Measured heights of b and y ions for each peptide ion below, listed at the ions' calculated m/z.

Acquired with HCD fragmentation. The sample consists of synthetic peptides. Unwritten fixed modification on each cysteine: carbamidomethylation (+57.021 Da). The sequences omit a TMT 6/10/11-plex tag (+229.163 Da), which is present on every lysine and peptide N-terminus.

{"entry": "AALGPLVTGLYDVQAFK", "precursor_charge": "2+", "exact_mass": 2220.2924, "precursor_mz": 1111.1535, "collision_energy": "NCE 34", "ms2": [[301.2073,41,"b(1)"],[372.2444,92,"b(2)"],[376.2757,50,"y(1)"],[485.3285,100,"b(3)"],[523.3442,43,"y(2)"],[542.3500,77,"b(4)"],[594.3813,40,"y(3)"],[639.4027,6,"b(5)"],[722.4398,33,"y(4)"],[752.4868,41,"b(6)"],[821.5082,49,"y(5)"],[840.4821,2,"y(13) 2+"],[851.5552,54,"b(7)"],[868.9929,2,"y(14) 2+"],[925.5349,1,"y(15) 2+"],[936.5352,20,"y(6)"],[952.6029,21,"b(8)"],[961.0535,3,"y(16) 2+"],[1009.6243,11,"b(9)"],[1099.5985,25,"y(7)"],[1122.7084,15,"b(10)"],[1212.6826,7,"y(8)"],[1269.7041,27,"y(9)"],[1285.7717,6,"b(11)"],[1370.7517,42,"y(10)"],[1400.7987,21,"b(12)"],[1469.8202,10,"y(11)"],[1499.8671,6,"b(13)"],[1582.9042,3,"y(12)"],[1627.9257,5,"b(14)"],[1679.9570,12,"y(13)"],[1698.9628,3,"b(15)"],[1736.9784,15,"y(14)"],[1846.0312,3,"b(16)"],[1850.0625,4,"y(15)"],[1921.0996,2,"y(16)"]]}

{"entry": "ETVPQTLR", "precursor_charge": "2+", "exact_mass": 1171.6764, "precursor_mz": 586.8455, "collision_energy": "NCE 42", "ms2": [[175.1190,99,"y(1)"],[288.2030,9,"y(2)"],[359.2128,32,"b(1)"],[389.2507,6,"y(3)"],[460.2605,59,"b(2)"],[517.3093,2,"y(4)"],[559.3289,100,"b(3)"],[614.3621,30,"y(5)"],[656.3817,2,"b(4)"],[713.4304,6,"y(6)"],[784.4402,13,"b(5)"],[814.4781,15,"y(7)"],[885.4879,5,"b(6)"]]}

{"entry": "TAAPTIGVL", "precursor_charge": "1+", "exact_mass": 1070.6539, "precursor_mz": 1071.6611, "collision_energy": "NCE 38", "ms2": [[231.1703,3,"y(2)"],[331.2179,42,"b(1)"],[401.2758,6,"y(4)"],[402.2550,100,"b(2)"],[473.2921,98,"b(3)"],[570.3448,7,"b(4)"],[599.3763,5,"y(6)"],[670.4134,2,"y(7)"],[671.3926,32,"b(5)"],[784.4766,11,"b(6)"],[841.4981,19,"b(7)"],[940.5665,4,"b(8)"]]}

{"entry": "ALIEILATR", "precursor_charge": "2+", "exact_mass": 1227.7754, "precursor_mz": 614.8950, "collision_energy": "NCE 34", "ms2": [[175.1190,71,"y(1)"],[276.1666,5,"y(2)"],[301.2073,58,"b(1)"],[347.2037,11,"y(3)"],[414.2914,50,"b(2)"],[460.2878,8,"y(4)"],[527.3754,35,"b(3)"],[573.3719,48,"y(5)"],[656.4180,100,"b(4)"],[702.4145,26,"y(6)"],[769.5021,94,"b(5)"],[815.4985,41,"y(7)"],[882.5862,57,"b(6)"],[928.5826,56,"y(8)"],[953.6233,37,"b(7)"],[1054.6710,19,"b(8)"]]}

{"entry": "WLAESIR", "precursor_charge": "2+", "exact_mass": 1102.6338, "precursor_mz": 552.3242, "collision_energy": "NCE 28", "ms2": [[175.1190,100,"y(1)"],[288.2030,6,"y(2)"],[375.2350,74,"y(3)"],[416.2495,35,"b(1)"],[529.3336,26,"b(2)"],[575.3148,20,"y(5)"],[600.3707,18,"b(3)"],[688.3988,39,"y(6)"],[729.4133,83,"b(4)"],[816.4453,61,"b(5)"],[929.5294,29,"b(6)"]]}

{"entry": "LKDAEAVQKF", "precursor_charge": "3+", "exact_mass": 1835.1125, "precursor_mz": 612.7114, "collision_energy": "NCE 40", "ms2": [[166.0863,2,"y(1)"],[343.2543,12,"b(1)"],[350.7597,7,"b(2) 2+"],[408.2732,100,"b(3) 2+"],[443.7917,13,"b(4) 2+"],[508.3130,61,"b(5) 2+"],[523.3442,25,"y(2)"],[543.8316,46,"b(6) 2+"],[593.3658,19,"b(7) 2+"],[651.4027,25,"y(3)"],[657.3951,17,"b(8) 2+"],[700.5121,2,"b(2)"],[747.4401,7,"y(9) 2+"],[750.4711,13,"y(4)"],[815.5391,9,"b(3)"],[821.5082,13,"y(5)"],[886.5762,3,"b(4)"],[950.5508,5,"y(6)"],[1015.6188,8,"b(5)"],[1021.5880,10,"y(7)"],[1086.6559,10,"b(6)"],[1136.6149,3,"y(8)"],[1185.7244,5,"b(7)"],[1313.7830,3,"b(8)"]]}

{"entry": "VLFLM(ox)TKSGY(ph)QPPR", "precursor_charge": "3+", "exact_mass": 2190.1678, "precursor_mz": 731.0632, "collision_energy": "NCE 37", "ms2": [[175.1190,38,"y(1)"],[272.1717,19,"y(2)"],[329.2386,100,"b(1)"],[369.2245,78,"y(3)"],[442.3227,64,"b(2)"],[497.2831,11,"y(4)"],[589.3911,52,"b(3)"],[621.3157,47,"y(8) 2+"],[654.4117,11,"b(7) 2+"],[671.8395,18,"y(9) 2+"],[697.9277,6,"b(8) 2+"],[702.4752,36,"b(4)"],[740.3127,4,"y(5)"],[797.3342,17,"y(6)"],[847.9533,8,"b(10) 2+"],[875.4335,3,"y(12) 2+"],[884.3662,29,"y(7)"],[911.9825,14,"b(11) 2+"],[931.9755,5,"y(13) 2+"],[1009.0353,6,"b(13) 2+"],[1241.6241,3,"y(8)"],[1342.6718,3,"y(9)"]]}

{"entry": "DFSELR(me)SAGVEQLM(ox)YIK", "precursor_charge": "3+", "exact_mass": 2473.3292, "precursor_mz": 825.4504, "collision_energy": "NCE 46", "ms2": [[345.1971,72,"b(1)"],[376.2757,100,"y(1)"],[489.3598,39,"y(2)"],[492.2656,21,"b(2)"],[496.2741,5,"b(6) 2+"],[539.7902,3,"b(7) 2+"],[575.3087,4,"b(8) 2+"],[579.2976,28,"b(3)"],[603.8195,9,"b(9) 2+"],[652.4232,24,"y(3)"],[653.3536,7,"b(10) 2+"],[708.3402,69,"b(4)"],[717.8749,35,"b(11) 2+"],[781.9042,32,"b(12) 2+"],[821.4243,27,"b(5)"],[827.4634,2,"y(12) 2+"],[838.4463,16,"b(13) 2+"],[991.5410,2,"b(6)"],[1434.7427,5,"b(11)"]]}

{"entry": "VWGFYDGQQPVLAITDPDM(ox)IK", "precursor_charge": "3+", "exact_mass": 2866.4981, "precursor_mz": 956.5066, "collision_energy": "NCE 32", "ms2": [[329.2386,19,"b(1)"],[376.2757,50,"y(1)"],[424.7411,31,"y(5) 2+"],[482.2546,6,"y(6) 2+"],[489.3598,12,"y(2)"],[515.3179,12,"b(2)"],[636.3952,12,"y(3)"],[719.4078,44,"b(4)"],[848.4749,88,"y(5)"],[882.4711,38,"b(5)"],[963.5018,31,"y(6)"],[997.4981,38,"b(6)"],[1054.5195,12,"b(7)"],[1064.5496,56,"y(7)"],[1177.6335,25,"y(8)"],[1182.5781,44,"b(8)"],[1248.6707,25,"y(9)"],[1310.6367,100,"b(9)"],[1361.7548,12,"y(10)"],[1506.7579,12,"b(11)"],[1557.8760,6,"y(12)"]]}

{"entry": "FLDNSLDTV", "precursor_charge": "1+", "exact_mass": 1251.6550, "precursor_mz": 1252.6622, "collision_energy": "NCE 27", "ms2": [[377.2386,17,"b(1)"],[490.3227,22,"b(2)"],[605.3496,65,"b(3)"],[719.3926,20,"b(4)"],[806.4246,25,"b(5)"],[919.5087,36,"b(6)"],[1034.5356,100,"b(7)"],[1135.5833,29,"b(8)"]]}